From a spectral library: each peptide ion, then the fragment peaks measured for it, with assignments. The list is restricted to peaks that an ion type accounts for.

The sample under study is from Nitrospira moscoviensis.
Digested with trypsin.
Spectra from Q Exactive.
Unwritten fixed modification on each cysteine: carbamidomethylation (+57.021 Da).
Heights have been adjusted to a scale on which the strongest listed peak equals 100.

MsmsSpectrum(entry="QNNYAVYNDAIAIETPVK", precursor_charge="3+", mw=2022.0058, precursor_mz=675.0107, peakList=[(147.113, 47, "y(1)+"), (226.082, 8, "b(2)-NH3+"), (243.111, 8, "b(2)+"), (246.182, 14, "y(2)+"), (301.115, 7, "int. NDA"), (314.174, 8, "int. AIE"), (340.127, 13, "b(3)-NH3+"), (343.235, 100, "y(3)+"), (349.152, 9, "int. NYA"), (357.152, 9, "b(3)+"), (392.157, 14, "int. NNY"), (393.141, 39, "int. YND"), (415.223, 8, "int. AIET"), (444.283, 55, "y(4)+"), (463.196, 9, "int. NNYA"), (503.188, 22, "b(4)-NH3+"), (520.220, 9, "b(4)+"), (555.314, 8, "y(5)-H2O+"), (563.255, 9, "a(5)+"), (573.243, 11, "b(5)-H2O+"), (573.328, 25, "y(5)+"), (574.231, 26, "b(5)-NH3+"), (591.250, 23, "b(5)+"), (672.310, 10, "b(6)-H2O+"), (686.408, 39, "y(6)+"), (690.320, 28, "b(6)+"), (757.447, 82, "y(7)+"), (870.532, 27, "y(8)+")])
Conf.: 99%

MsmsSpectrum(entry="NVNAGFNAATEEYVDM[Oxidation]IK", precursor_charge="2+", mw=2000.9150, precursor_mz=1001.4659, peakList=[(147.113, 14, "y(1)+"), (158.093, 15, "int. NA-CO"), (186.088, 46, "int. NA"), (186.124, 100, "a(2)+"), (197.093, 10, "b(2)-NH3+"), (205.098, 5, "int. GF"), (214.119, 78, "b(2)+"), (243.109, 20, "int. NAG"), (260.198, 9, "y(2)+"), (262.118, 6, "int. FN"), (263.071, 7, "int. DM[Oxidation]"), (285.156, 5, "int. VNA"), (310.152, 6, "b(3)-H2O+"), (311.136, 12, "b(3)-NH3+"), (319.141, 9, "int. GFN"), (328.162, 46, "b(3)+"), (333.156, 6, "int. FNA"), (343.236, 14, "y(3)-CH4SO+"), (382.173, 5, "b(4)-NH3+"), (390.178, 15, "int. NAGF"), (399.202, 21, "b(4)+"), (407.236, 25, "y(3)+"), (439.195, 11, "b(5)-NH3+"), (456.225, 8, "b(5)+"), (458.262, 21, "y(4)-CH4SO+"), (522.262, 35, "y(4)+"), (557.330, 15, "y(5)-CH4SO+"), (586.263, 8, "b(6)-NH3+"), (603.293, 5, "b(6)+"), (621.328, 17, "y(5)+"), (700.312, 6, "y(12)++"), (720.398, 15, "y(6)-CH4SO+"), (771.340, 5, "b(8)-NH3+"), (784.396, 21, "y(6)+"), (788.368, 5, "b(8)+"), (849.439, 12, "y(7)-CH4SO+"), (913.440, 10, "y(7)+"), (978.481, 9, "y(8)-CH4SO+"), (1042.482, 9, "y(8)+"), (1079.529, 23, "y(9)-CH4SO+"), (1143.524, 25, "y(9)+"), (1150.566, 19, "y(10)-CH4SO+"), (1214.552, 21, "y(10)+"), (1221.606, 16, "y(11)-CH4SO+"), (1285.599, 11, "y(11)+"), (1335.652, 16, "y(12)-CH4SO+"), (1399.632, 13, "y(12)+"), (1400.625, 13, "y(12)+ isotope"), (1539.736, 15, "y(14)-CH4SO+"), (1546.724, 6, "y(13)+"), (1603.733, 8, "y(14)+"), (1674.756, 5, "y(15)+"), (1724.817, 5, "y(16)-CH4SO+")])
Conf.: 99%